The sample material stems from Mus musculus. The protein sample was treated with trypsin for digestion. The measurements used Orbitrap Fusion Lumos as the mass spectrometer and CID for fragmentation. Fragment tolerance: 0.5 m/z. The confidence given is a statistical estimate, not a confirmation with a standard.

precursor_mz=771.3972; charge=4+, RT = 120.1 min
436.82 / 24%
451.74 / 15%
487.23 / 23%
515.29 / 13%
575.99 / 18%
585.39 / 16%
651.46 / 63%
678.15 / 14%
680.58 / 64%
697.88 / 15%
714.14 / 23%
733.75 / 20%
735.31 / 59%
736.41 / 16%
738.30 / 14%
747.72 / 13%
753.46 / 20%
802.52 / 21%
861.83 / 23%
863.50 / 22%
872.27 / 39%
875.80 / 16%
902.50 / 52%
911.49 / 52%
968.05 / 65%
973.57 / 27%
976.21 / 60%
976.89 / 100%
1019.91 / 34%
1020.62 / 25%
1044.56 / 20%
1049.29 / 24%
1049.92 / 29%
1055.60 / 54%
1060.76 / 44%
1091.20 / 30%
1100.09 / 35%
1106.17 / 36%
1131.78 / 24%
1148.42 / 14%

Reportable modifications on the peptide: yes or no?
Yes, this peptide has a TMT 6/10/11-plex tag on the N-terminus.

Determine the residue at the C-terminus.
Arginine, written R.

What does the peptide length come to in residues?
25 residues.

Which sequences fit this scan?
(+229.16)-ILEEGMAASPEHIDVIYLHGYGWPR
Estimated probability: 99%

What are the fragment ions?
y7²⁺: 436.82
y4: 515.29
b3: 585.39
y16³⁺: 651.46
y5: 678.15
y17³⁺: 680.58
y6: 735.31
y6 iso1: 736.41
y12²⁺: 738.30
b12²⁺: 747.72
b5-H2O: 753.46
b20³⁺: 802.52
b14²⁺: 861.83
y14²⁺: 863.50
y7: 872.27
b6: 902.50
b15²⁺: 911.49
b16²⁺: 968.05
b7: 973.57
y16²⁺: 976.89
y17²⁺: 1019.91
b8: 1044.56
b17²⁺: 1049.92
y18²⁺: 1055.60
y19²⁺: 1091.20
b18²⁺: 1106.17
b9: 1131.78
y9: 1148.42

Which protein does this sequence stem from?
Peroxisomal bifunctional enzyme (Ehhadh, Q9DBM2), residues 629 to 653.

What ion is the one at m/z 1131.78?
Ion: b9. m/z: 1131.78. Corresponds to the first 9 residues (ILEEGMAAS), charge 1+.

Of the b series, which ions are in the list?
b3, b6, b7, b8, b9, b12, b14, b15, b16, b17, b18 and b20.

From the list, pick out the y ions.
y4, y5, y6, y7, y9, y12, y14, y16, y17, y18 and y19.